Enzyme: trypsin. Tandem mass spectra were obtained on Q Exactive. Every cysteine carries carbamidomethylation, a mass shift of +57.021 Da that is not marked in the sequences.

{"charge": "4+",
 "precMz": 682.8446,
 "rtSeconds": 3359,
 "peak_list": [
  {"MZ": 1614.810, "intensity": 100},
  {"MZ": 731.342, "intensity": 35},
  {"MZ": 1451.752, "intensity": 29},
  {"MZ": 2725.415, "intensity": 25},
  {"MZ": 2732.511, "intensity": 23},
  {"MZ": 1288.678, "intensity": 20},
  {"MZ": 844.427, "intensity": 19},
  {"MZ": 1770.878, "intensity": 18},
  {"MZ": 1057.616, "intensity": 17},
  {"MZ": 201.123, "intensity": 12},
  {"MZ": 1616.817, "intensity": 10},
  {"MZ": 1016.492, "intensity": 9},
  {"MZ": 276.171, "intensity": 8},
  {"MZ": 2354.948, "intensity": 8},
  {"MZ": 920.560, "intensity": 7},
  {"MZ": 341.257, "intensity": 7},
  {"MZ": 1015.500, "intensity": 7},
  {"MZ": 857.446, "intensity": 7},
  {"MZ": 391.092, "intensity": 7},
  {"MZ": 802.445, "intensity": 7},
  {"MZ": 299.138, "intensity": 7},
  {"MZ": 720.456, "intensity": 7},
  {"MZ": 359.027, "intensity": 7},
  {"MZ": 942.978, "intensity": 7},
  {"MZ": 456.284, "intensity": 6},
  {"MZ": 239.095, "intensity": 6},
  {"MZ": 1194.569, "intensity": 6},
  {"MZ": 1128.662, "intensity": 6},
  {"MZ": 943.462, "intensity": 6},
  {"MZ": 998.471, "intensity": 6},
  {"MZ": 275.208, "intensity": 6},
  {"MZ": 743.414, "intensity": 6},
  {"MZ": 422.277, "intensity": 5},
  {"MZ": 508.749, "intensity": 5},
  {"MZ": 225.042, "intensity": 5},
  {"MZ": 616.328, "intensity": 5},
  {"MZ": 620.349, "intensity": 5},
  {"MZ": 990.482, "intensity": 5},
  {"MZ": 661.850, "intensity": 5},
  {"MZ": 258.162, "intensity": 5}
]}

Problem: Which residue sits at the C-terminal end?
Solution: Lysine, written K.

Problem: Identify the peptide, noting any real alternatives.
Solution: KIVDCDLNGVYYCAHTVGQIFKK (0.99)

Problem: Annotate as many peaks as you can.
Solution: 1614.810 -> y13 | 731.342 -> b6 | 1451.752 -> y12 | 1288.678 -> y11 | 844.427 -> b7 | 1057.616 -> y9 | 201.123 -> int(TV) | 276.171 -> int(FK) | 920.560 -> y8 | 341.257 -> b3 | 1015.500 -> b9 | 857.446 -> y14++ | 391.092 -> int(DCD) | 942.978 -> y16++ | 456.284 -> b4 | 1194.569 -> y20++ | 1128.662 -> y10 | 998.471 -> b9-NH3 | 275.208 -> y2 | 422.277 -> y3

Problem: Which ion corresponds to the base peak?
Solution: m/z 1614.810: y13, the last 13 residues (YYCAHTVGQIFKK), charge 1+.